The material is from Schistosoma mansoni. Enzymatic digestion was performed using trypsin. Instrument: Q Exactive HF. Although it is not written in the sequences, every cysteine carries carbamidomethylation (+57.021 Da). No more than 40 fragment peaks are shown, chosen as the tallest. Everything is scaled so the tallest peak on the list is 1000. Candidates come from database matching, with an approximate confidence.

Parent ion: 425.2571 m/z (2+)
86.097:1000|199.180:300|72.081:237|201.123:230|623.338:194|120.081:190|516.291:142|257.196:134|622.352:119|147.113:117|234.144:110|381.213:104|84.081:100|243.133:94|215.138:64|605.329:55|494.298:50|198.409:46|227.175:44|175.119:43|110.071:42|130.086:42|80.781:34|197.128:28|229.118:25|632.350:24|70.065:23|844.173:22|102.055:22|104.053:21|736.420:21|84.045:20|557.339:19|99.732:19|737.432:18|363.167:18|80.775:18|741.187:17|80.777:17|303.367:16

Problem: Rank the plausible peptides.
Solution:
- LIELFSK, 0.99

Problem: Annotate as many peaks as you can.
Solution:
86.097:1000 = immonium L/I|199.180:300 = a2|72.081:237 = none|201.123:230 = none|623.338:194 = y5|120.081:190 = immonium F|516.291:142 = none|257.196:134 = none|622.352:119 = none|147.113:117 = y1|234.144:110 = y2|381.213:104 = y3|84.081:100 = immonium K-NH3|243.133:94 = internal IE|215.138:64 = internal IE-CO|605.329:55 = y5-H2O|494.298:50 = y4|198.409:46 = none|227.175:44 = b2|175.119:43 = none|110.071:42 = none|130.086:42 = y1-NH3|80.781:34 = none|197.128:28 = none|229.118:25 = none|632.350:24 = none|70.065:23 = none|844.173:22 = none|102.055:22 = immonium E|104.053:21 = none|736.420:21 = y6|84.045:20 = immonium E-H2O|557.339:19 = none|99.732:19 = none|737.432:18 = none|363.167:18 = none|80.775:18 = none|741.187:17 = none|80.777:17 = none|303.367:16 = none

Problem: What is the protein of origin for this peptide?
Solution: Putative rna recognition motif containing protein (G4VFB6), residues 32 to 38.

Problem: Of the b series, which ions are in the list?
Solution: b2.